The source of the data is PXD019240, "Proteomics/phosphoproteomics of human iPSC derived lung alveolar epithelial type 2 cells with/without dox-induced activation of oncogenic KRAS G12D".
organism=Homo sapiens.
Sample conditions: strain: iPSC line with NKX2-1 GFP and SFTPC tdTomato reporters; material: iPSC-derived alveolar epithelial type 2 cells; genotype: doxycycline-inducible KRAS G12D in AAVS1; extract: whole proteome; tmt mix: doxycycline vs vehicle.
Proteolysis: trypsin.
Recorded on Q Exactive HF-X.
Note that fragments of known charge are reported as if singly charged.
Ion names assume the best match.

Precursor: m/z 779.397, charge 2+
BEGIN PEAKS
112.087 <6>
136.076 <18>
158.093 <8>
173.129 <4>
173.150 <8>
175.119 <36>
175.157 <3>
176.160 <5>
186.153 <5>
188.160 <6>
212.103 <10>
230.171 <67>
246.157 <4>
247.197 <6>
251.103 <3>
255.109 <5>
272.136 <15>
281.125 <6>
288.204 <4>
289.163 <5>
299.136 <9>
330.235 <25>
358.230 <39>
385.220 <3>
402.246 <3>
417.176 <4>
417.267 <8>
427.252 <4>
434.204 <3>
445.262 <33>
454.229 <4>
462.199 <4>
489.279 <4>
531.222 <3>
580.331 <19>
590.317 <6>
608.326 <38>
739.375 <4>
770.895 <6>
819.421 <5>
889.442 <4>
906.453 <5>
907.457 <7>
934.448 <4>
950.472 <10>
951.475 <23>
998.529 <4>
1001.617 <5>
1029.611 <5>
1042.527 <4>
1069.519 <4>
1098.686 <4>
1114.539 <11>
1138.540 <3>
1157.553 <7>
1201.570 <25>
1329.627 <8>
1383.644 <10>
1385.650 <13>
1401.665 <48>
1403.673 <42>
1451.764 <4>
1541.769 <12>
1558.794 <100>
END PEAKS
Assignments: y1 (175.119), y2 (289.163), y3 (402.246), y4 (489.279), y6 (739.375), y8 (950.472), b1 (358.230), b2 (445.262), b3 (608.326), b5 (819.421), b6 (906.453), b7 (1069.519), y1-NH3 (158.093), y2-NH3 (272.136), y3-NH3 (385.220), b2-H2O (427.252), b3-H2O (590.317), b8-H2O (1138.540), a1 (330.235), a2 (417.267), a3 (580.331), PNS-H2O internal (281.125), PNS internal (299.136), SYPN internal (462.199), immonium R-NH3 (112.087), immonium Y (136.076), tag ion (230.171)
Proposed sequence: (tmt)-QSYPNSYSLNR
Probability: 99%
Share of listed intensity explained: 48%; Cleavages seen: 9 of 10; Source protein: Solute carrier family 35 member E1 (SLC35E1, Q96K37); Measured neutral mass: 1556.779 Da; Order not fixed by the main ion series: P4-N5